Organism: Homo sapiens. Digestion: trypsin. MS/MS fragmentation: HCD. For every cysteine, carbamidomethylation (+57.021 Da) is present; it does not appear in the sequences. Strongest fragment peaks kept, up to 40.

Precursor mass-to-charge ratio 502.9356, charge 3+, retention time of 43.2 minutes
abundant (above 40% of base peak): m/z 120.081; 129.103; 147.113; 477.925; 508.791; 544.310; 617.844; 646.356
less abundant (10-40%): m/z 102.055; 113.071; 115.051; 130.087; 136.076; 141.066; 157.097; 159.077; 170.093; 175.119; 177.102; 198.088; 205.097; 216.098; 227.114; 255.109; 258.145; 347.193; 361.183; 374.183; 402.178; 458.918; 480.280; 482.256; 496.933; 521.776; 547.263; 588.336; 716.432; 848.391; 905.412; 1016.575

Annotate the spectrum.
y1 +K at 147.113, y3 +AE at 347.193, y5 +LQ at 588.336, y6 +K at 716.432, y9 2+ +SGV at 480.280, y10 +G at 1016.575, y10 2+ at 508.791, y11 2+ +A at 544.310, y12 2+ +F at 617.844, y13 2+ +G at 646.356, b2 +GG at 115.051, b3 +T at 216.098, y1-H2O at 129.103, y1-NH3 at 130.087, y2-H2O at 258.145, b3-H2O at 198.088, b4-H2O at 255.109, b5-H2O at 402.178, precursor-H2O 3+ at 496.933, internal-GT-H2O at 141.066, internal-GT at 159.077, internal-GF-CO at 177.102, internal-GF at 205.097, imm(E) at 102.055, imm(F) at 120.081

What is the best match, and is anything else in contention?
{"GGTGFAGSGVKLQAEK": "almost certain, 99%"}
Probable co-eluting peptide: VGSDVWGER, 2+, precursor 502.74. Ions: b2 at 157.097, y1 at 175.119, y3 at 361.183, y4 at 547.263, y7 at 848.391, y8 at 905.412